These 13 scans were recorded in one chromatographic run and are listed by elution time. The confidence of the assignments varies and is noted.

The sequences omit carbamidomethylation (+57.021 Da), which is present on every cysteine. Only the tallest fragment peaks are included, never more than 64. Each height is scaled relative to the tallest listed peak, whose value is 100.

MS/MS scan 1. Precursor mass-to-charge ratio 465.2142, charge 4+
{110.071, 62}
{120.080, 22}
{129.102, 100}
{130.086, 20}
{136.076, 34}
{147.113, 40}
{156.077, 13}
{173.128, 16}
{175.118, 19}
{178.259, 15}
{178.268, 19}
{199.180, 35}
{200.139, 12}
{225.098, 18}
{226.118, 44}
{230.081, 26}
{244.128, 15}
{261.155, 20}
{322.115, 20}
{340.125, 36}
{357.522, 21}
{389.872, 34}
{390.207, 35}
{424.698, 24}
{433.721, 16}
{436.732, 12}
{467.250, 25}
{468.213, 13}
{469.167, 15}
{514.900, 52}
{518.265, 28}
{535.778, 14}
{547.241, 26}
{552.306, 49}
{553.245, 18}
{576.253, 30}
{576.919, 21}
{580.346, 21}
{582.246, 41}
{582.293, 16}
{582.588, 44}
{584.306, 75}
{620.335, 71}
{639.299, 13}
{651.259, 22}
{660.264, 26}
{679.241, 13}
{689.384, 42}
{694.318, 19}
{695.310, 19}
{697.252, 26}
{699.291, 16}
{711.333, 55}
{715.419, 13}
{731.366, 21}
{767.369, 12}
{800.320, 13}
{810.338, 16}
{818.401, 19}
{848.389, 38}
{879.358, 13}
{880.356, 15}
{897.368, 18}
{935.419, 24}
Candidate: LSNHENN(deam)LSHESSFNK
Assignment confidence: likely
Not ruled out: LSNHEN(deam)NLSHESSFNK, unlikely; LSN(deam)HENNLSHESSFNK, unlikely
Organism: Saccharomyces cerevisiae
Assignments (first sequence): 110.07 imm(H), 120.08 imm(F), 129.10 y1-H2O, 130.09 y1-NH3, 147.11 y1, 173.13 a2, 244.13 y2-NH3, 261.16 y2, 424.70 y7 2+, 468.21 y8 2+, 553.25 y14 3+, 582.25 y15 3+, 582.29 y5, 639.30 y11 2+, 695.31 b6, 711.33 y6, 810.34 b7, 848.39 y7, 935.42 y8

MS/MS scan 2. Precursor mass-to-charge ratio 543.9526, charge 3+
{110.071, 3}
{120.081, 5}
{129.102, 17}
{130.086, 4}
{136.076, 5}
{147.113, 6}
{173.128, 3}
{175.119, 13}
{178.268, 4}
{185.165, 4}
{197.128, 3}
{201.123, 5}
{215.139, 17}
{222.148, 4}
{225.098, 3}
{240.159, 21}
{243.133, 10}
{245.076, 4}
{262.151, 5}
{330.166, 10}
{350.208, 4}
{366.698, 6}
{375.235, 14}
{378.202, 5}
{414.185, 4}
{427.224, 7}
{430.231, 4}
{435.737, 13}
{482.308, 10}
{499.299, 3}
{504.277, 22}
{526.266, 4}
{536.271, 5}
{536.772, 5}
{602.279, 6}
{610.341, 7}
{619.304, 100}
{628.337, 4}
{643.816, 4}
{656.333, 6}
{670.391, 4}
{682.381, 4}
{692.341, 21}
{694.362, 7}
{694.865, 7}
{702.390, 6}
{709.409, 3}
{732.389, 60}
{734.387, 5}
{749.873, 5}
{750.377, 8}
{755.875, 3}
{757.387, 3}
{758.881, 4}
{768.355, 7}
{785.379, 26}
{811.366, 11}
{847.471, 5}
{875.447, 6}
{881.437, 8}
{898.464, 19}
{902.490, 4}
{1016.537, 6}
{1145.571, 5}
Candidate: LENKENGLLN(deam)EISR
Assignment confidence: confident
Organism: Saccharomyces cerevisiae
Assignments: 173.13 int IS-CO, 175.12 y1, 201.12 int IS, 215.14 a2, 243.13 b2, 245.08 int N(deam)E, 262.15 y2, 330.17 int EIS, 366.70 y6 2+, 375.24 y3, 504.28 y4, 602.28 y5-NH3, 619.30 y5, 628.34 y11-H2O 2+, 694.36 y12 2+, 694.87 y12 2+ M+1, 732.39 y6, 749.87 y13-H2O 2+, 750.38 y13-NH3 2+, 757.39 a7, 758.88 y13 2+, 768.36 b7-NH3, 785.38 b7, 881.44 b8-NH3, 898.46 b8, 902.49 y8, 1016.54 y9, 1145.57 y10

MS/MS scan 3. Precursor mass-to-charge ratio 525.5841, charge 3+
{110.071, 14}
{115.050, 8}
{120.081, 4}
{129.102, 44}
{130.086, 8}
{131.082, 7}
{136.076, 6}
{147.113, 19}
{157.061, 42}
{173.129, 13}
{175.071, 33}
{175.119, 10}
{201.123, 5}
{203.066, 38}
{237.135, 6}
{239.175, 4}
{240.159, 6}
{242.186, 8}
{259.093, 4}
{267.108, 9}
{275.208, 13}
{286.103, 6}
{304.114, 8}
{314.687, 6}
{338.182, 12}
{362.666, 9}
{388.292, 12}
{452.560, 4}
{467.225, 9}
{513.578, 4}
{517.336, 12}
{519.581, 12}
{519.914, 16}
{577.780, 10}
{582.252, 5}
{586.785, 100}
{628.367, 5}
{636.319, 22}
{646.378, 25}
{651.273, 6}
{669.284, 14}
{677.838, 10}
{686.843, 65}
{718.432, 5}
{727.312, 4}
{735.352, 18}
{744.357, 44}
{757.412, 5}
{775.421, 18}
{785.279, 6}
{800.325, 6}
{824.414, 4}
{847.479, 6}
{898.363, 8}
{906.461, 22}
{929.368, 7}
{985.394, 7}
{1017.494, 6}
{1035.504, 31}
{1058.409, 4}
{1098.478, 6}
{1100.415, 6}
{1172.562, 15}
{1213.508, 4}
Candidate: SDTVHEMEEELKK
Assignment confidence: confident
Organism: Saccharomyces cerevisiae | Specificity: one end was not made by the enzyme
Assignments: 110.07 imm(H), 129.10 y1-H2O, 130.09 y1-NH3, 147.11 y1, 173.13 int TV-CO, 175.07 a2, 201.12 int TV, 203.07 b2, 237.14 int VH, 242.19 int LK, 259.09 int EE, 267.11 int HE, 275.21 y2, 286.10 b3-H2O, 304.11 b3, 314.69 y5-H2O 2+, 338.18 int TVH, 388.29 y3, 467.23 int TVHE, 517.34 y4, 519.58 precursor-H2O 3+, 519.91 precursor-H2O 3+ M+1, 577.78 y9-H2O 2+, 586.79 y9 2+, 628.37 y5-H2O, 636.32 y10 2+, 646.38 y5, 651.27 b6-H2O, 669.28 b6, 677.84 y11-H2O 2+, 686.84 y11 2+, 735.35 y12-H2O 2+, 744.36 y12 2+, 757.41 y6-H2O, 775.42 y6, 800.33 b7, 906.46 y7, 929.37 b8, 1017.49 y8-H2O, 1035.50 y8, 1058.41 b9, 1172.56 y9

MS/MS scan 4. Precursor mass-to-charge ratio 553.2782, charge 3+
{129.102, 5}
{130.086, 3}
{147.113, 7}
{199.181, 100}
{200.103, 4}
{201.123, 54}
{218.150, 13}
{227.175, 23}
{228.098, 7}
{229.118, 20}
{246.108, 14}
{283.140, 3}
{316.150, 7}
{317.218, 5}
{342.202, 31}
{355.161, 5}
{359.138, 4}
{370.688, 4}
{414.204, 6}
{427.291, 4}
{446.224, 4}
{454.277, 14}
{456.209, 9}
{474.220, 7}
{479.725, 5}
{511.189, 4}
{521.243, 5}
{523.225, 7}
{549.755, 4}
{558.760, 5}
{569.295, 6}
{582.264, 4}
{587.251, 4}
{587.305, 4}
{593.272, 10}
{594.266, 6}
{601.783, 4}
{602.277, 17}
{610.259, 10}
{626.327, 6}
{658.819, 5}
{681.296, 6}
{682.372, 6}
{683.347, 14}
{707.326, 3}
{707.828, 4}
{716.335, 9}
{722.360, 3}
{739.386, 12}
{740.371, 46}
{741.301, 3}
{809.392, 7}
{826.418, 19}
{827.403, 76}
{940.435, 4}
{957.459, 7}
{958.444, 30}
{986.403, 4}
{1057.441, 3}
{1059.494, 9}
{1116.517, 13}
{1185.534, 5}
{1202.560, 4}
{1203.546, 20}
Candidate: LIDISGTMSGGGN(deam)HVAK
Assignment confidence: confident
Organism: Saccharomyces cerevisiae
Assignments: 129.10 y1-H2O, 130.09 y1-NH3, 147.11 y1, 199.18 a2, 201.12 y2-NH3, 218.15 y2, 227.18 b2, 228.10 int SGT-H2O, 229.12 int ID, 246.11 int SGT, 316.15 int DIS, 317.22 y3, 342.20 b3, 370.69 y8 2+, 414.20 y9 2+, 454.28 y4, 479.73 y10 2+, 521.24 y11-H2O 2+, 549.76 y12-H2O 2+, 558.76 y12 2+, 593.27 y13-H2O 2+, 602.28 y13 2+, 626.33 y6, 658.82 y14 2+, 682.37 b7-H2O, 683.35 y7, 707.33 y15-H2O 2+, 707.83 y15-H2O 2+ M+1, 716.34 y15 2+, 740.37 y8, 809.39 y9-H2O, 827.40 y9, 940.44 y10-H2O, 958.44 y10, 1059.49 y11, 1116.52 y12, 1185.53 y13-H2O, 1203.55 y13

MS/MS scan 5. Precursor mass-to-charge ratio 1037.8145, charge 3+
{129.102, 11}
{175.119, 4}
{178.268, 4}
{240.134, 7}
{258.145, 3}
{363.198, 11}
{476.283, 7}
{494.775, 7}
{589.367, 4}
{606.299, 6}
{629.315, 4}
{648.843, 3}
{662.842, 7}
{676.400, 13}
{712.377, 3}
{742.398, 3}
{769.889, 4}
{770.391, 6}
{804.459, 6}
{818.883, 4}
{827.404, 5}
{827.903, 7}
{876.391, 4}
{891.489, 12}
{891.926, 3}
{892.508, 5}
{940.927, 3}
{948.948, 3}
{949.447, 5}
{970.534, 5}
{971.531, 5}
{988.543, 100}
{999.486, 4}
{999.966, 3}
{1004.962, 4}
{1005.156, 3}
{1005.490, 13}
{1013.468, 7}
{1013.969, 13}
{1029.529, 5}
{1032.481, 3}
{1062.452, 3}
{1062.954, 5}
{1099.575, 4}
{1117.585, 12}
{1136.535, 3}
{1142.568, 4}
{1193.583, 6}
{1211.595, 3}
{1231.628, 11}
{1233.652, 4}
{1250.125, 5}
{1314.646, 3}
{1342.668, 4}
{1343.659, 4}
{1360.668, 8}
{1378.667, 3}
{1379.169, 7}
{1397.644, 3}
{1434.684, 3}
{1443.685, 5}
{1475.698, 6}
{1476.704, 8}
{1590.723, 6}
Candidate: KEEELIERDS(ph)LVDDENEPSQSLISTR
Assignment confidence: confident
Organism: Saccharomyces cerevisiae
Assignments: 175.12 y1, 240.13 b2-H2O, 258.15 b2, 363.20 y3, 476.28 y4, 494.78 y9 2+, 589.37 y5, 606.30 b10-H3PO4 2+, 629.32 b5, 662.84 b11-H3PO4 2+, 676.40 y6, 712.38 b12-H3PO4 2+, 742.40 b6, 769.89 b13-H3PO4 2+, 770.39 b13-H3PO4 2+ M+1, 804.46 y7, 818.88 b13 2+, 827.40 b14-H3PO4 2+, 827.90 b14-H3PO4 2+ M+1, 876.39 b14 2+, 891.49 y8, 891.93 b15-H3PO4 2+, 948.95 b16-H3PO4 2+, 949.45 b16-H3PO4 2+ M+1, 970.53 y9-H2O, 971.53 y9-H2O M+1, 988.54 y9, 1005.16 precursor-H3PO4 3+, 1013.47 b17-H3PO4 2+, 1013.97 b17-H3PO4 2+ M+1, 1062.45 b17 2+, 1062.95 b17 2+ M+1, 1099.58 y10-H2O, 1117.59 y10, 1136.54 y20-H3PO4 2+, 1142.57 b9, 1211.60 b10-H3PO4, 1231.63 y11, 1342.67 y12-H2O, 1360.67 y12, 1378.67 y24-H3PO4 2+, 1379.17 y24-H3PO4 2+ M+1, 1475.70 y13, 1476.70 y13 M+1, 1590.72 y14

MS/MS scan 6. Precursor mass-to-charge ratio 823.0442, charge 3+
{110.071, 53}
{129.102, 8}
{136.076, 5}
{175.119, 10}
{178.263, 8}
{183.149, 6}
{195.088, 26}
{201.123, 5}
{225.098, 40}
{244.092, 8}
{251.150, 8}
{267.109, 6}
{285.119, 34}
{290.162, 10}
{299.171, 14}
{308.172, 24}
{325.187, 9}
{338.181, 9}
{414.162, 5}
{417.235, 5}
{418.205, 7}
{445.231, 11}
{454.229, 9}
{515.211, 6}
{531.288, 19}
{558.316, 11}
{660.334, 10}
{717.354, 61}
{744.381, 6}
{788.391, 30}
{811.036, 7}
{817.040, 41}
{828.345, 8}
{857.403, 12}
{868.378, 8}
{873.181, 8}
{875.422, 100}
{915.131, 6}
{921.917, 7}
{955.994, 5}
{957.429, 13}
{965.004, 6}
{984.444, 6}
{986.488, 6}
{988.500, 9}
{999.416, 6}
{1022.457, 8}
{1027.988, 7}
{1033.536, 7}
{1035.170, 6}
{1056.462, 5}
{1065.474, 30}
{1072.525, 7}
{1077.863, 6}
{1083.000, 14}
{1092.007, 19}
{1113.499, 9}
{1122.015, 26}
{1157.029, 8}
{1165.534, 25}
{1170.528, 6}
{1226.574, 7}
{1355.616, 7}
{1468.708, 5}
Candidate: HSISEAENMLEELRGQQTEHE
Assignment confidence: confident
Organism: Saccharomyces cerevisiae | Specificity: one end was not made by the enzyme
Assignments: 110.07 imm(H), 201.12 int SI, 225.10 b2, 244.09 int EN, 267.11 y2-H2O, 285.12 y2, 338.18 b3, 414.16 y3, 515.21 y4, 817.04 precursor-H2O 3+, 828.35 y7, 857.40 y14 2+, 868.38 b8, 921.92 y15 2+, 957.43 y16 2+, 984.44 y8, 999.42 b9, 1056.46 y18-H2O 2+, 1065.47 y18 2+, 1083.00 b19-H2O 2+, 1092.01 b19 2+, 1113.50 y19-NH3 2+, 1122.02 y19 2+, 1157.03 y20-NH3 2+, 1165.53 y20 2+, 1226.57 y10, 1355.62 y11, 1468.71 y12

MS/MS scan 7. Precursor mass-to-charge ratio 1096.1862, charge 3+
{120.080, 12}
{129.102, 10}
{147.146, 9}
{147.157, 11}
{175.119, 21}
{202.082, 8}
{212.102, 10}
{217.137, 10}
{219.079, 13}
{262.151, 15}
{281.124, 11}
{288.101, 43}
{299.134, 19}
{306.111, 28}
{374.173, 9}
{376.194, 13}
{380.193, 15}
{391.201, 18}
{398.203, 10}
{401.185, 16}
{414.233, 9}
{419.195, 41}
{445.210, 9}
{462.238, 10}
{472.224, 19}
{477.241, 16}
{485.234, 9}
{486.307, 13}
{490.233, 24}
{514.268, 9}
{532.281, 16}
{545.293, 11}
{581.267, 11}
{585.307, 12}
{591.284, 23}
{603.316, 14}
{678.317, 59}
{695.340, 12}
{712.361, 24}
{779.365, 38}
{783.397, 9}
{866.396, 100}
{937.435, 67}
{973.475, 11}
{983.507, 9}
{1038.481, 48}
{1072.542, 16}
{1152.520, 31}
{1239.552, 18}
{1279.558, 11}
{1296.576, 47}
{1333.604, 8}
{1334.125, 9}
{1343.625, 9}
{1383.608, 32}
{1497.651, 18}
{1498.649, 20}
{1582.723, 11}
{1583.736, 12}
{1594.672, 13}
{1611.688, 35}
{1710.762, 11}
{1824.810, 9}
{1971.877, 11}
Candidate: SSMILAPNSVSNIFNVNNSGSNTASTSNTNSR picked at isotope +1
Assignment confidence: confident
Organism: Saccharomyces cerevisiae
Assignments: 120.08 imm(F), 175.12 y1, 202.08 int NS, 212.10 int PN, 219.08 int SM, 262.15 y2, 281.12 int PNS-H2O, 288.10 b3-H2O, 299.13 int PNS, 306.11 b3, 376.19 y3, 391.20 a4, 398.20 int PNSV, 401.19 b4-H2O, 414.23 int VSNI, 419.20 b4, 462.24 int SNIF, 477.24 y4, 485.23 int PNSVS, 514.27 b5-H2O, 532.28 b5, 585.31 b6-H2O, 591.28 y5, 603.32 b6, 678.32 y6, 779.37 y7, 866.40 y8, 937.44 y9, 1038.48 y10, 1152.52 y11, 1239.55 y12, 1279.56 y13-NH3, 1296.58 y13, 1333.60 y26-NH3 2+, 1383.61 y14, 1497.65 y15, 1498.65 y15 M+1, 1594.67 y16-NH3, 1611.69 y16, 1710.76 y17, 1824.81 y18, 1971.88 y19

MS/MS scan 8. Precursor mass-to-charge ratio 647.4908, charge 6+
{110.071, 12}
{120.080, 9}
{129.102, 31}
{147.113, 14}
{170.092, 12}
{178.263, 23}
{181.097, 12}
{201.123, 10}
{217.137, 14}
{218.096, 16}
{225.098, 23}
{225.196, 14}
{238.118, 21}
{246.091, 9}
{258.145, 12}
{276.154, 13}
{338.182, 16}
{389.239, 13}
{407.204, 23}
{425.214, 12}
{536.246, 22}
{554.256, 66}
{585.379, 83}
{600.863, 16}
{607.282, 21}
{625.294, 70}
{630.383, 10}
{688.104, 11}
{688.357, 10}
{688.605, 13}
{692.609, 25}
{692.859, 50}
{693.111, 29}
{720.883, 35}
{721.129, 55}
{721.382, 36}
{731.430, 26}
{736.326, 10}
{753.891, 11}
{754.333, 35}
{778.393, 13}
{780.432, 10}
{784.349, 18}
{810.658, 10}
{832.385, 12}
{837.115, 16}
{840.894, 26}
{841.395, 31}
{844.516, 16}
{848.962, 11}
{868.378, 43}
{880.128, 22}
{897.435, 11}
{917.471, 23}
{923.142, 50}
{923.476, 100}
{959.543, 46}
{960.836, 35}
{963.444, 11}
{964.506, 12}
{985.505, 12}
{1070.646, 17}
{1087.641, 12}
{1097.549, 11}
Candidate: HSISEAENMLEELRGQQTEHETEIKDLTQLLEK picked at isotope +1
Assignment confidence: confident
Organism: Saccharomyces cerevisiae
Assignments: 110.07 imm(H), 129.10 y1-H2O, 147.11 y1, 201.12 int SI, 218.10 int NM-CO, 225.10 b2, 246.09 int NM, 258.15 y2-H2O, 276.15 y2, 338.18 b3, 389.24 y3, 407.20 b4-H2O, 425.21 b4, 536.25 b5-H2O, 554.26 b5, 600.86 y10 2+, 607.28 b6-H2O, 625.29 b6, 630.38 y5, 731.43 y6, 736.33 b7-H2O, 754.33 b7, 780.43 y13 2+, 837.12 y21 3+, 844.52 y7, 848.96 y14 2+, 868.38 b8, 880.13 y22 3+, 923.14 y23 3+, 923.48 y23 3+ M+1, 959.54 y8, 960.84 y24 3+, 1087.64 y9

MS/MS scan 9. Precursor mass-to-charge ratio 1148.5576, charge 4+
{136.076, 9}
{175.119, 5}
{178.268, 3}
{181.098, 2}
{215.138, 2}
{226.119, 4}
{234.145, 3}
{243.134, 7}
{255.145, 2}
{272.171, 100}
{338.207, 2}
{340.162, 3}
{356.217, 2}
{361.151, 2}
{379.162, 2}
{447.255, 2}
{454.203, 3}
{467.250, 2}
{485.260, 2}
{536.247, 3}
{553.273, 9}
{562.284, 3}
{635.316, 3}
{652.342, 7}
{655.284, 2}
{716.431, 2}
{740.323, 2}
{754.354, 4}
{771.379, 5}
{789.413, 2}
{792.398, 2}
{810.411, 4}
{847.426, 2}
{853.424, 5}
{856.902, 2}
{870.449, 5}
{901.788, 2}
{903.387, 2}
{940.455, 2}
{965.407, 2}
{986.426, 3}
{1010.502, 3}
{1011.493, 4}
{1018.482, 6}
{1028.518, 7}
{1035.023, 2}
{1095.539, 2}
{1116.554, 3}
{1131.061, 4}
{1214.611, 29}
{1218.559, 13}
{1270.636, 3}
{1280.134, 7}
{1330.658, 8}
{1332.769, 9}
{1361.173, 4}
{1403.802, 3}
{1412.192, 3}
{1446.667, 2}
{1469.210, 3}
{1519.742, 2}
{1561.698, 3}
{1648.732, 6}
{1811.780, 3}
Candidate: FAPQNNVVSAPTYYTNYTMPVYTNAWQGNRPLYVQPGDPR picked at isotope +1
Assignment confidence: probable
Organism: Saccharomyces cerevisiae
Assignments: 136.08 imm(Y), 175.12 y1, 226.12 int PQ, 255.15 y2-NH3, 272.17 y2, 340.16 int PQN, 361.15 int YTN-H2O, 379.16 int YTN, 454.20 int PQNN, 553.27 int PQNNV, 652.34 int PQNNVV, 655.28 b6-NH3, 740.32 int PTYYTN, 754.35 b7-NH3, 771.38 b7, 853.42 b8-NH3, 870.45 b8, 940.46 b9-NH3, 1010.50 b10-H2O, 1011.49 b10-NH3, 1028.52 b10, 1035.02 y18 2+, 1116.55 y19 2+, 1214.61 y21 2+, 1280.13 y22 2+, 1330.66 y23 2+, 1412.19 y24 2+, 1469.21 y25 2+, 1519.74 y26 2+

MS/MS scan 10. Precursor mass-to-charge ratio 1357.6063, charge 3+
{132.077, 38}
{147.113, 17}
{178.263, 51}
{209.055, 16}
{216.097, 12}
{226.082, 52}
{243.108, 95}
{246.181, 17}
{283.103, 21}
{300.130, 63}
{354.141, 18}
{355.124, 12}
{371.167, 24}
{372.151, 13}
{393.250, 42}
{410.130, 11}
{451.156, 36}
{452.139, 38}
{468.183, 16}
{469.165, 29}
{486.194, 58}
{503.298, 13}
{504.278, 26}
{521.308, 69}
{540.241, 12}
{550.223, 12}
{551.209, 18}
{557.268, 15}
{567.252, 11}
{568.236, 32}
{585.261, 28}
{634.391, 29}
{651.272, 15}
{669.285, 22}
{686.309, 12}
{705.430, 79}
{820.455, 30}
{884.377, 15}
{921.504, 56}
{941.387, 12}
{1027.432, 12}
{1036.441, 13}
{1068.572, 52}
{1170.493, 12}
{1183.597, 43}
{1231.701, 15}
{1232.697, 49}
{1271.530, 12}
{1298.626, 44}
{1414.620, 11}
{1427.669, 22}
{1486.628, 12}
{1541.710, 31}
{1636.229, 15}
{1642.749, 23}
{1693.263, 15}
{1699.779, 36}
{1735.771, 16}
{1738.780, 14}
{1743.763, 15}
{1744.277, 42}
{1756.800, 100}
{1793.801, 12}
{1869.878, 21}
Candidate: NQGADVTNTTQDN(-nh3)GGDKELEMIGGTNEDDFTDAIQFVK
Assignment confidence: possible
Not ruled out: NQGADVTNTTQ(-nh3)DNGGDKELEMIGGTNEDDFTDAIQFVK, unlikely; NQGADVTN(-nh3)TTQDNGGDKELEMIGGTNEDDFTDAIQFVK, unlikely
Assignments (first sequence): 147.11 y1, 216.10 int TN, 226.08 b2-NH3, 243.11 b2, 246.18 y2, 283.10 b3-NH3, 300.13 b3, 354.14 b4-NH3, 371.17 b4, 372.15 int QGAD, 393.25 y3, 468.18 b5-H2O, 469.17 b5-NH3, 486.19 b5, 503.30 y4-H2O, 504.28 y4-NH3, 521.31 y4, 557.27 a6, 567.25 b6-H2O, 568.24 b6-NH3, 585.26 b6, 634.39 y5, 669.29 b7-NH3, 686.31 b7, 705.43 y6, 820.46 y7, 884.38 b9-NH3, 921.50 y8, 1027.43 b20-NH3 2+, 1068.57 y9, 1183.60 y10, 1298.63 y11, 1427.67 y12, 1541.71 y13, 1636.23 y30 2+, 1642.75 y14, 1693.26 y31 2+, 1699.78 y15, 1738.78 y16-H2O, 1743.76 y32 2+, 1744.28 y32 2+ M+1, 1756.80 y16, 1869.88 y17

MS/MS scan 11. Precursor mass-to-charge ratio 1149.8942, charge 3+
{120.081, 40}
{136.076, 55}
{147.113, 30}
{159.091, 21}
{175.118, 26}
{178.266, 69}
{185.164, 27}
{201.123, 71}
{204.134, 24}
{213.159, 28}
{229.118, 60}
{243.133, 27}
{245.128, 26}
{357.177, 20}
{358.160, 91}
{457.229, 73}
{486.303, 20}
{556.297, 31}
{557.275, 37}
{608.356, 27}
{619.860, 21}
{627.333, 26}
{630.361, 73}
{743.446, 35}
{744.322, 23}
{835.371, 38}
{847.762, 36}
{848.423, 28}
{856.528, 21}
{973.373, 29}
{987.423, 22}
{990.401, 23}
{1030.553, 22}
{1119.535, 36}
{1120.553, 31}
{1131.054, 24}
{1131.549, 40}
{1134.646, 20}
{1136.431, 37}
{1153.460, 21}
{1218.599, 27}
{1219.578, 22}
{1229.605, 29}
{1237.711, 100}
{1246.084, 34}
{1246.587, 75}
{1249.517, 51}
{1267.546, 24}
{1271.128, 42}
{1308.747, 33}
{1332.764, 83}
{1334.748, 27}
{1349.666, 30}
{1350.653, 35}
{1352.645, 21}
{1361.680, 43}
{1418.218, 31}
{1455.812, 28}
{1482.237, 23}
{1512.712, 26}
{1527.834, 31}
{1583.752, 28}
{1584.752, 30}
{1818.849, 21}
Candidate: QMTYEEHAYIYNTFQAFAPFHLLPTWVK picked at isotope +2
Assignment confidence: possible
Not ruled out: QMTYEEHAYIYN(deam)TFQAFAPFHLLPTWVK picked at isotope +1, unlikely; QMTYEEHAYIYNTFQ(deam)AFAPFHLLPTWVK picked at isotope +1, unlikely
Assignments (first sequence): 120.08 imm(F), 136.08 imm(Y), 147.11 y1, 159.09 imm(W), 608.36 int PFHLL, 630.36 y5, 743.45 y6, 856.53 y7, 973.37 b8-NH3, 987.42 b16-NH3 2+, 990.40 b8, 1136.43 b9-NH3, 1153.46 b9, 1237.71 y10, 1249.52 b10-NH3, 1308.75 y11, 1455.81 y12

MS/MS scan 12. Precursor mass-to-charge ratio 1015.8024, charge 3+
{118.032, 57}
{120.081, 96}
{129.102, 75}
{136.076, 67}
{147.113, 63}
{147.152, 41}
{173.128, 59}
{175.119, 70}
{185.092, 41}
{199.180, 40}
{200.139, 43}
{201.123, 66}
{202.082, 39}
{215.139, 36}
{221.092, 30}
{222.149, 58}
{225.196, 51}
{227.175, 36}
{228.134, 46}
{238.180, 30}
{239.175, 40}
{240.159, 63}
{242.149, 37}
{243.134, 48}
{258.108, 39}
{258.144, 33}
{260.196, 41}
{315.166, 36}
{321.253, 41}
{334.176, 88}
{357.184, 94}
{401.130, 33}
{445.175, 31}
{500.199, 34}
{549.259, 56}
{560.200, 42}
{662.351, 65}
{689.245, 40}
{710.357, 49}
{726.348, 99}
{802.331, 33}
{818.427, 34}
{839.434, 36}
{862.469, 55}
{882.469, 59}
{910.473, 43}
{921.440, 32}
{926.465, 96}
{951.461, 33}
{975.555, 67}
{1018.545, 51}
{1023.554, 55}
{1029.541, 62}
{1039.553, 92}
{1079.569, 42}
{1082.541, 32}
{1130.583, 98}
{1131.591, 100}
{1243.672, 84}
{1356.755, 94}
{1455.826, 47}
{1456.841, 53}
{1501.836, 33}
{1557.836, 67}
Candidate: N(deam)DSTVNDSVISAPSMEDEILSLGM(ox)DFIK picked at isotope +1
Assignment confidence: possible
Not ruled out: NDSTVN(deam)DSVISAPSMEDEILSLGM(ox)DFIK picked at isotope +1, unlikely
Assignments (first sequence): 120.08 imm(F), 129.10 y1-H2O, 147.11 y1, 260.20 y2, 401.13 b4-H2O, 500.20 b5-H2O, 662.35 y6-CH4SO, 726.35 y6, 839.43 y7, 862.47 y8-CH4SO, 926.47 y8, 975.56 y9-CH4SO, 1039.55 y9

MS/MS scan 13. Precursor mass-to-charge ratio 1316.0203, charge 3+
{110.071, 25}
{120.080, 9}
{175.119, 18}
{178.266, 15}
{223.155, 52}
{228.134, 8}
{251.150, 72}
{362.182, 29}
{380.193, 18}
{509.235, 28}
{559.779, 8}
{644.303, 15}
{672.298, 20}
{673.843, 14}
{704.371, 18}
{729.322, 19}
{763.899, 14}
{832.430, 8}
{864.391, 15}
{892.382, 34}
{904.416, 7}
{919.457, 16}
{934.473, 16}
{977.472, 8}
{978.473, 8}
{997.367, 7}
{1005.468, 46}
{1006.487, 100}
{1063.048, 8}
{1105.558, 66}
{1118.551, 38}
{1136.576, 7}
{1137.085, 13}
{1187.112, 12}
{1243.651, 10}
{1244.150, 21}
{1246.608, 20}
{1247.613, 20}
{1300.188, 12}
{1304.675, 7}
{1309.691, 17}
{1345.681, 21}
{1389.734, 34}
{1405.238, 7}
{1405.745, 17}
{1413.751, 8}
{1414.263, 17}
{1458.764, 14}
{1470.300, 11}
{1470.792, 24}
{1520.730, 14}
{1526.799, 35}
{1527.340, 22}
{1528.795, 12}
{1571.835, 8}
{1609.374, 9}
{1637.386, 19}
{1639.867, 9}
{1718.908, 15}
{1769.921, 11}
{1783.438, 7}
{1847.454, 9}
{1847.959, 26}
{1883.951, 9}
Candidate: not identified

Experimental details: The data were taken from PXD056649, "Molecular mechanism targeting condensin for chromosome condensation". Source species: Saccharomyces cerevisiae. Crosslinking mass spectrometry of recombinant budding yeast proteins to map how the shugoshin Sgo1 binds the condensin subunit Ycg1. Full-length Sgo1 with the condensin holo-complex, and an Sgo1 fragment (350-590) with a Ycg1-Brn1 subcomplex, were crosslinked with BS3 or EDC and the crosslinked bands were digested and analysed. Sample details: material: recombinant full-length Sgo1 with condensin holo-complex; treatment: BS3 crosslinking; extract: gel band, GluC then trypsin digest. The proteins underwent trypsin digestion. The data come from Orbitrap Fusion Lumos.